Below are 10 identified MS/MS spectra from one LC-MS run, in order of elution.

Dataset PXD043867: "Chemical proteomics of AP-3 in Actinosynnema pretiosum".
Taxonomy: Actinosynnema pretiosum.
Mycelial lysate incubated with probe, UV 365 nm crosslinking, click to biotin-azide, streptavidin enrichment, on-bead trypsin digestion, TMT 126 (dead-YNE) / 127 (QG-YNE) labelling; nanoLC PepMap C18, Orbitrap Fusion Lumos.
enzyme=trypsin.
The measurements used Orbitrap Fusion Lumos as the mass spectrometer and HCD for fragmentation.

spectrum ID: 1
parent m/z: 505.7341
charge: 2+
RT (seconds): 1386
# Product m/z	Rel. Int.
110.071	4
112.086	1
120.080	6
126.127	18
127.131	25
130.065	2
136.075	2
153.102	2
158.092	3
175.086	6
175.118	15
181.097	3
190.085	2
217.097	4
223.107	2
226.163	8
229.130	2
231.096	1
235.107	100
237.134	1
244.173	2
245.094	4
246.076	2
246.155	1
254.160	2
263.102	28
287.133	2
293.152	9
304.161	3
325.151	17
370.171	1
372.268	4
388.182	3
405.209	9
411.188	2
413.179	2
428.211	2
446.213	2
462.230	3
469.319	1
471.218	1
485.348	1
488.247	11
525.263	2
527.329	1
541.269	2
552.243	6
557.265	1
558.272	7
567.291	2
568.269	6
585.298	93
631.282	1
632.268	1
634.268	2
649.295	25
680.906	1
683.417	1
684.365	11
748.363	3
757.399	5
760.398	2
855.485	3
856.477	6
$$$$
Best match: DFVPM[Oxidation]TER - 99%
PTMs: oxidation on M5
Calculated monoisotopic mass: 1009.4539 Da
Intensity explained: 70%
Backbone bonds with an ion: 6 of 7
Protein match: Citrate synthase (KCV87_17895, A0AA45L1K0)
Neutral mass: 1009.454 Da
Peaks accounted for: 175.118 -> y1+ +R, 304.161 -> y2+ +E, 405.209 -> y3+ +T, 552.243 -> y4+ +M[Oxidation], 649.295 -> y5+ +P, 325.151 -> y5++, 748.363 -> y6+ +V, 263.102 -> b2+ +DF, 158.092 -> y1-NH3+, 287.133 -> y2-NH3+, 388.182 -> y3-NH3+, 488.247 -> y4-CH4SO+, 585.298 -> y5-CH4SO+, 631.282 -> y5-H2O+, 632.268 -> y5-NH3+, 293.152 -> y5-CH4SO++, 684.365 -> y6-CH4SO+, 245.094 -> b2-H2O+, 235.107 -> a2+, 231.096 -> int TE, 112.086 -> imm(R-NH3), 120.080 -> imm(F)

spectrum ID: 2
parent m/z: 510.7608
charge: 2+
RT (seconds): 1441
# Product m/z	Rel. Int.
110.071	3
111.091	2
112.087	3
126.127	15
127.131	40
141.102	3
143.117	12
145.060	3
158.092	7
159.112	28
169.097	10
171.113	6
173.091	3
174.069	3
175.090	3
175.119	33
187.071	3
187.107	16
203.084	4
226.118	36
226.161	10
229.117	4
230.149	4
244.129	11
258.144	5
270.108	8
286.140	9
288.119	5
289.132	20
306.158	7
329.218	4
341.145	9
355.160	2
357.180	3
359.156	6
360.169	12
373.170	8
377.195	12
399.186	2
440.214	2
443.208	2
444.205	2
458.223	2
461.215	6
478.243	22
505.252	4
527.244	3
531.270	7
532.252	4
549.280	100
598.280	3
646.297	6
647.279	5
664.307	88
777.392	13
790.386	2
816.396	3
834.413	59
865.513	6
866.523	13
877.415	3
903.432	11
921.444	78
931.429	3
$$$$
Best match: VSGLDATAMR - 99%
PTMs: none
Calculated monoisotopic mass: 1019.5070 Da
Intensity explained: 82%
Backbone bonds with an ion: 9 of 9
Protein match: Amidohydrolase family protein (KCV87_20860, A0AA45L359)
Neutral mass: 1019.507 Da
Peaks accounted for: 175.119 -> y1+ +R, 306.158 -> y2+ +M, 377.195 -> y3+ +A, 478.243 -> y4+ +T, 549.280 -> y5+ +A, 664.307 -> y6+ +D, 777.392 -> y7+ +L, 834.413 -> y8+ +G, 921.444 -> y9+ +S, 187.107 -> b2+ +VS, 244.129 -> b3+ +G, 158.092 -> y1-NH3+, 289.132 -> y2-NH3+, 360.169 -> y3-NH3+, 461.215 -> y4-NH3+, 531.270 -> y5-H2O+, 532.252 -> y5-NH3+, 646.297 -> y6-H2O+, 647.279 -> y6-NH3+, 816.396 -> y8-H2O+, 903.432 -> y9-H2O+, 169.097 -> b2-H2O+, 226.118 -> b3-H2O+, 159.112 -> a2+, 143.117 -> int GL-CO, 145.060 -> int SG, 171.113 -> int GL, 173.091 -> int AT, 175.090 -> int AM-CO, 187.071 -> int DA, 203.084 -> int AM, 229.117 -> int LD, 258.144 -> int SGL, 270.108 -> int DAT-H2O, 286.140 -> int GLD, 288.119 -> int DAT, 359.156 -> int DATA, 373.170 -> int SGLD, 112.087 -> imm(R-NH3)

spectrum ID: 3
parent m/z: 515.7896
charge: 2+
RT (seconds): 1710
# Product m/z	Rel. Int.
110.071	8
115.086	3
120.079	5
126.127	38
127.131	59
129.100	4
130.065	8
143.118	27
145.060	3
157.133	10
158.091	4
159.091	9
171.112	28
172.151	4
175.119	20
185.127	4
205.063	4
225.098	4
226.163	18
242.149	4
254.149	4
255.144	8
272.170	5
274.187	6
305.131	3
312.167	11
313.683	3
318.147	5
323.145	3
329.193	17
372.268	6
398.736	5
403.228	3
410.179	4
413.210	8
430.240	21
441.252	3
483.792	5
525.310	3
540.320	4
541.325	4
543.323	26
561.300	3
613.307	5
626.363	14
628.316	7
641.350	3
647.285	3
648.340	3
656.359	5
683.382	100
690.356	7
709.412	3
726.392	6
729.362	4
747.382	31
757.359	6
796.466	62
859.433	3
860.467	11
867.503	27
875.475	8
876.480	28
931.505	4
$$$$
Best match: VALGM[Oxidation]LTGPR - 99%
PTMs: oxidation on M5
Calculated monoisotopic mass: 1029.5641 Da
Intensity explained: 59%
Backbone bonds with an ion: 9 of 9
Protein match: Bifunctional NAD(P)H-hydrate repair enzyme (nnrE, A0AA45L374)
Neutral mass: 1029.565 Da
Peaks accounted for: 175.119 -> y1+ +R, 272.170 -> y2+ +P, 329.193 -> y3+ +G, 430.240 -> y4+ +T, 543.323 -> y5+ +L, 690.356 -> y6+ +M[Oxidation], 747.382 -> y7+ +G, 860.467 -> y8+ +L, 931.505 -> y9+ +A, 171.112 -> b2+ +VA, 158.091 -> y1-NH3+, 255.144 -> y2-NH3+, 312.167 -> y3-NH3+, 413.210 -> y4-NH3+, 525.310 -> y5-H2O+, 626.363 -> y6-CH4SO+, 683.382 -> y7-CH4SO+, 729.362 -> y7-H2O+, 796.466 -> y8-CH4SO+, 867.503 -> y9-CH4SO+, 143.118 -> a2+, 483.792 -> precursor-CH4SO++, 242.149 -> int ALG, 318.147 -> int LGM[Oxidation]

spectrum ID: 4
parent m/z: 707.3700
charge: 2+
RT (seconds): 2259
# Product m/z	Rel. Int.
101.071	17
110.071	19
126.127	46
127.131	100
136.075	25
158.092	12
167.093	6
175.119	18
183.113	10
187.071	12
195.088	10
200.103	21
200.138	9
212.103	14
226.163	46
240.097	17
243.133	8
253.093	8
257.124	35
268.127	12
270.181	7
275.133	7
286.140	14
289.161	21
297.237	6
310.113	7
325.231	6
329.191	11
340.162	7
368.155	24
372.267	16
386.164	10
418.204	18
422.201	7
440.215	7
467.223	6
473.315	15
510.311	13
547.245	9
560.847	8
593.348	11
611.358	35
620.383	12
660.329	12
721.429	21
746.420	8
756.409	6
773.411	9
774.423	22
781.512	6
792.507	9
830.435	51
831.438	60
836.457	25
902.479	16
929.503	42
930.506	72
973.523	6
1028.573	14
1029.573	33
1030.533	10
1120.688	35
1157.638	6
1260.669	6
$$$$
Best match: EGAQVVGLLEEGGR - 99%
PTMs: none
Calculated monoisotopic mass: 1412.7260 Da
Intensity explained: 28%
Backbone bonds with an ion: 10 of 13
Protein match: FAD-dependent oxidoreductase (KCV87_04040, A0A1U9Y7R3)
Neutral mass: 1412.725 Da
Peaks accounted for: 175.119 -> y1+ +R, 289.161 -> y3+ +GG, 418.204 -> y4+ +E, 547.245 -> y5+ +E, 660.329 -> y6+ +L, 773.411 -> y7+ +L, 830.435 -> y8+ +G, 929.503 -> y9+ +V, 1028.573 -> y10+ +V, 187.071 -> b2+ +EG, 386.164 -> b4+ +AQ, 158.092 -> y1-NH3+, 240.097 -> b3-H2O+, 368.155 -> b4-H2O+, 467.223 -> b5-H2O+, 257.124 -> int GAQ, 270.181 -> int VGL, 101.071 -> imm(Q)

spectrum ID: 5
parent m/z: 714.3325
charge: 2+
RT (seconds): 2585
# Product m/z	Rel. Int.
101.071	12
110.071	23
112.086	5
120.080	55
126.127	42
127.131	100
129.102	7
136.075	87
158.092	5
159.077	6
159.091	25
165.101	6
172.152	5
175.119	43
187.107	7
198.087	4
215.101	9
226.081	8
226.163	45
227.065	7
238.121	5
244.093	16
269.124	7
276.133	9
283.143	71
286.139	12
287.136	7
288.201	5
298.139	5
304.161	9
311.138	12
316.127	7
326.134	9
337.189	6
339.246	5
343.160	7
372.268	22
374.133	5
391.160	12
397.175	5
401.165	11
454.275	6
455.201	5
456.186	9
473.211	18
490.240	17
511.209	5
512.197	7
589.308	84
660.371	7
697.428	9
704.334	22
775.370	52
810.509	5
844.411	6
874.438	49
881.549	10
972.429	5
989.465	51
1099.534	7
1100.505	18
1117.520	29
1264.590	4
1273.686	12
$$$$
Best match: YFQDVADVWER - 99%
PTMs: none
Calculated monoisotopic mass: 1426.6517 Da
Intensity explained: 65%
Backbone bonds with an ion: 10 of 10
Protein match: Aminopeptidase N (pepN, A0AA45LBF1)
Neutral mass: 1426.650 Da
Peaks accounted for: 175.119 -> y1+ +R, 304.161 -> y2+ +E, 490.240 -> y3+ +W, 589.308 -> y4+ +V, 704.334 -> y5+ +D, 775.370 -> y6+ +A, 874.438 -> y7+ +V, 989.465 -> y8+ +D, 1117.520 -> y9+ +Q, 1264.590 -> y10+ +F, 311.138 -> b2+ +YF, 158.092 -> y1-NH3+, 287.136 -> y2-NH3+, 473.211 -> y3-NH3+, 1100.505 -> y9-NH3+, 283.143 -> a2+, 187.107 -> int DV-CO, 215.101 -> int DV, 244.093 -> int QD, 276.133 -> int FQ, 286.139 -> int DVA, 316.127 -> int WE, 343.160 -> int QDV, 391.160 -> int FQD, 401.165 -> int DVAD, 101.071 -> imm(Q), 112.086 -> imm(R-NH3), 120.080 -> imm(F), 136.075 -> imm(Y), 159.091 -> imm(W)

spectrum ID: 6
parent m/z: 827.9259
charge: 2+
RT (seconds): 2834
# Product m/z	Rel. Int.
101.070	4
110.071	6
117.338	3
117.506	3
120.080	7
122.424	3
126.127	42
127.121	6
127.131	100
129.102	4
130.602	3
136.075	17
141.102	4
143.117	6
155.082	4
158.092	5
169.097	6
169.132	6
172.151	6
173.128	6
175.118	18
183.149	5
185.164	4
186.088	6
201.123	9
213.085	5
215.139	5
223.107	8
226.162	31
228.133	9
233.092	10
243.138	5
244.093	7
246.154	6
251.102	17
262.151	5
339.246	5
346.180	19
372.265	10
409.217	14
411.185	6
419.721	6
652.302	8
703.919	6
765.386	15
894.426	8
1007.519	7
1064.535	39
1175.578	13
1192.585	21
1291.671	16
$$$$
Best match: YSIVQGLEINEFSR - 99%
PTMs: none
Calculated monoisotopic mass: 1653.8362 Da
Intensity explained: 49%
Backbone bonds with an ion: 11 of 13
Protein match: Malate dehydrogenase (mdh, A0AA45R2F2)
Neutral mass: 1653.837 Da
Peaks accounted for: 175.118 -> y1+ +R, 262.151 -> y2+ +S, 409.217 -> y3+ +F, 652.302 -> y5+ +NE, 765.386 -> y6+ +I, 894.426 -> y7+ +E, 1007.519 -> y8+ +L, 1064.535 -> y9+ +G, 1192.585 -> y10+ +Q, 1291.671 -> y11+ +V, 251.102 -> b2+ +YS, 158.092 -> y1-NH3+, 1175.578 -> y10-NH3+, 233.092 -> b2-H2O+, 346.180 -> b3-H2O+, 223.107 -> a2+, 173.128 -> int SI-CO, 186.088 -> int QG, 201.123 -> int SI, 228.133 -> int VQ, 244.093 -> int NE, 101.070 -> imm(Q), 120.080 -> imm(F), 136.075 -> imm(Y)

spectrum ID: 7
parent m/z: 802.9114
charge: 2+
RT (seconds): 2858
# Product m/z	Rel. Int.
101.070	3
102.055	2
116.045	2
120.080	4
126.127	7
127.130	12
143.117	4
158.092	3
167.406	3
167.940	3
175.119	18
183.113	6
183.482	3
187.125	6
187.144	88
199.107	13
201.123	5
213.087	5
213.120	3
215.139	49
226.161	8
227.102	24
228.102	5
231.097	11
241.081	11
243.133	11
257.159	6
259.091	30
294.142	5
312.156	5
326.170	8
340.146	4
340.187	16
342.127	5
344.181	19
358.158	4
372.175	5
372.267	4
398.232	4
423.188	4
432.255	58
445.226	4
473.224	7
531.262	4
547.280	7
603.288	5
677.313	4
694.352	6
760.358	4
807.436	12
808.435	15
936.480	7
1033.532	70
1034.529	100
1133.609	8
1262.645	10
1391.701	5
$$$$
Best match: TLEEVPELFDSAVR - 99%
PTMs: none
Calculated monoisotopic mass: 1603.8094 Da
Intensity explained: 65%
Backbone bonds with an ion: 10 of 13
Protein match: Biotin-dependent acyl-coenzyme A carboxylase alpha3 subunit (KCV87_23990, A0AA45L456)
Neutral mass: 1603.808 Da
Peaks accounted for: 175.119 -> y1+ +R, 432.255 -> y4+ +SAV, 547.280 -> y5+ +D, 694.352 -> y6+ +F, 807.436 -> y7+ +L, 936.480 -> y8+ +E, 1033.532 -> y9+ +P, 215.139 -> b2+ +TL, 344.181 -> b3+ +E, 473.224 -> b4+ +E, 158.092 -> y1-NH3+, 257.159 -> y2-NH3+, 326.170 -> b3-H2O+, 187.144 -> a2+, 445.226 -> a4+, 199.107 -> int PE-CO, 227.102 -> int PE, 231.097 -> int EE-CO, 241.081 -> int EE-H2O, 243.133 -> int LE, 259.091 -> int EE, 340.187 -> int PEL, 358.158 -> int EEV, 372.175 -> int LEE, 102.055 -> imm(E), 120.080 -> imm(F)

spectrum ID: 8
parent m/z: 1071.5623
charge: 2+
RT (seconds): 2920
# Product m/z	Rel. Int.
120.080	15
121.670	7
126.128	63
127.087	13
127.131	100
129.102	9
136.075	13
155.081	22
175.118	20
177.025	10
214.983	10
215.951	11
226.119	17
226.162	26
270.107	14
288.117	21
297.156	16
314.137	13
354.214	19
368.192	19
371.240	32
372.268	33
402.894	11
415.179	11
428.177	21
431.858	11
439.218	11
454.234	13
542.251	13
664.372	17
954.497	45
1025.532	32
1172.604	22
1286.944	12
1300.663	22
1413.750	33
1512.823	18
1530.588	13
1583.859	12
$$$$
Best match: SASEALAVLQFAPQAASEPVR - 90%
PTMs: none
Calculated monoisotopic mass: 2141.1117 Da
Intensity explained: 46%
Backbone bonds with an ion: 9 of 20
Protein match: Large ribosomal subunit protein uL22 (rplV, A0AA45L342)
Neutral mass: 2141.110 Da
Peaks accounted for: 175.118 -> y1+ +R, 371.240 -> y3+ +PV, 954.497 -> y9+, 1025.532 -> y10+ +A, 1172.604 -> y11+ +F, 1300.663 -> y12+ +Q, 1512.823 -> y14+ +VL, 1583.859 -> y15+ +A, 1413.750 -> b14+, 354.214 -> y3-NH3+, 428.177 -> b5-H2O+, 270.107 -> int ASE-H2O, 288.117 -> int ASE, 297.156 -> int APQ, 314.137 -> int SEP, 368.192 -> int APQA, 120.080 -> imm(F)

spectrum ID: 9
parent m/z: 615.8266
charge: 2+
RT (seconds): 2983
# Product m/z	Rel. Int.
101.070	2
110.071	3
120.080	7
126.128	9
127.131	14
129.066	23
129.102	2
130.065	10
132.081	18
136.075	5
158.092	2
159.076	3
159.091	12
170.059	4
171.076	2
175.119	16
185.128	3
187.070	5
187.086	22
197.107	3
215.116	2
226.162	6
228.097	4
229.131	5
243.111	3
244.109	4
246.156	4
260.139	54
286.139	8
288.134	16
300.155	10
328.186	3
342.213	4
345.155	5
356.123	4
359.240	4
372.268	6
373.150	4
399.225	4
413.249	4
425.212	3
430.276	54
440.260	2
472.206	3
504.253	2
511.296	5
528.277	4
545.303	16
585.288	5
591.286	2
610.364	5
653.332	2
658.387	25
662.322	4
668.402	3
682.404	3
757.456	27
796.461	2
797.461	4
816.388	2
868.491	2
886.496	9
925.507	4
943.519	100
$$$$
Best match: TWGEVLDALAR - 99%
PTMs: none
Calculated monoisotopic mass: 1229.6404 Da
Intensity explained: 67%
Backbone bonds with an ion: 9 of 10
Protein match: Proteasome accessory factor PafA2 (KCV87_08805, A0AA45R5N7)
Neutral mass: 1229.639 Da
Peaks accounted for: 175.119 -> y1+ +R, 246.156 -> y2+ +A, 359.240 -> y3+ +L, 430.276 -> y4+ +A, 545.303 -> y5+ +D, 658.387 -> y6+ +L, 757.456 -> y7+ +V, 886.496 -> y8+ +E, 943.519 -> y9+ +G, 288.134 -> b2+ +TW, 345.155 -> b3+ +G, 158.092 -> y1-NH3+, 229.131 -> y2-NH3+, 342.213 -> y3-NH3+, 413.249 -> y4-NH3+, 528.277 -> y5-NH3+, 868.491 -> y8-H2O+, 925.507 -> y9-H2O+, 260.139 -> a2+, 159.076 -> int GE-CO, 185.128 -> int AL, 187.070 -> int GE, 244.109 -> int WG, 286.139 -> int GEV, 300.155 -> int LDA, 328.186 -> int VLD, 373.150 -> int WGE, 399.225 -> int GEVL, 159.091 -> imm(W)

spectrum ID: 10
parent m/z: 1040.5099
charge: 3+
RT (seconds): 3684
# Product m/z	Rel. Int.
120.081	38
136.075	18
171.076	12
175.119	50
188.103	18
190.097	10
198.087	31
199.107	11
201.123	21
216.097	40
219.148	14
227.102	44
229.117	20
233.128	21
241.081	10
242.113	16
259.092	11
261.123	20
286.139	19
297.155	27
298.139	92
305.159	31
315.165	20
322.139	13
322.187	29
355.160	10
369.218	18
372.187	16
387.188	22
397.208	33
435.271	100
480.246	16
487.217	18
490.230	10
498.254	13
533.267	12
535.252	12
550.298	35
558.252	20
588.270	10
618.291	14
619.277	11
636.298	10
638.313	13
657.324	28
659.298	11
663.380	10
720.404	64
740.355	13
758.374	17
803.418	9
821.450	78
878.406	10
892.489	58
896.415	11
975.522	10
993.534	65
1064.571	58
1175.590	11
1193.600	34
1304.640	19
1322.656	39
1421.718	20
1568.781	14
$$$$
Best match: NTVGYTPYPEAVTSAFVEEATATGIDIFR - 99%
PTMs: none
Calculated monoisotopic mass: 3118.5135 Da
Intensity explained: 87%
Backbone bonds with an ion: 19 of 28
Protein match: Pyruvate carboxylase (KCV87_26065, A0AA45R2K7)
Neutral mass: 3118.508 Da
Peaks accounted for: 175.119 -> y1+ +R, 322.187 -> y2+ +F, 435.271 -> y3+ +I, 550.298 -> y4+ +D, 663.380 -> y5+ +I, 720.404 -> y6+ +G, 821.450 -> y7+ +T, 892.489 -> y8+ +A, 993.534 -> y9+ +T, 1064.571 -> y10+ +A, 1322.656 -> y12+ +EE, 1421.718 -> y13+ +V, 1568.781 -> y14+ +F, 216.097 -> b2+ +NT, 315.165 -> b3+ +V, 372.187 -> b4+ +G, 535.252 -> b5+ +Y, 636.298 -> b6+ +T, 896.415 -> b8+ +PY, 305.159 -> y2-NH3+, 533.267 -> y4-NH3+, 975.522 -> y9-H2O+, 1304.640 -> y12-H2O+, 198.087 -> b2-H2O+, 297.155 -> b3-H2O+, 298.139 -> b3-NH3+, 355.160 -> b4-NH3+, 618.291 -> b6-H2O+, 619.277 -> b6-NH3+, 878.406 -> b8-H2O+, 188.103 -> a2+, 199.107 -> int TP, 201.123 -> int TV, 227.102 -> int PE, 229.117 -> int VE, 233.128 -> int PY-CO, 241.081 -> int EE-H2O, 259.092 -> int EE, 261.123 -> int PY, 286.139 -> int GID, 322.139 -> int GYT, 387.188 -> int TGID, 397.208 -> int PEAV, 487.217 -> int PYPE, 498.254 -> int PEAVT, 558.252 -> int PYPEA, 657.324 -> int PYPEAV, 120.081 -> imm(F), 136.075 -> imm(Y)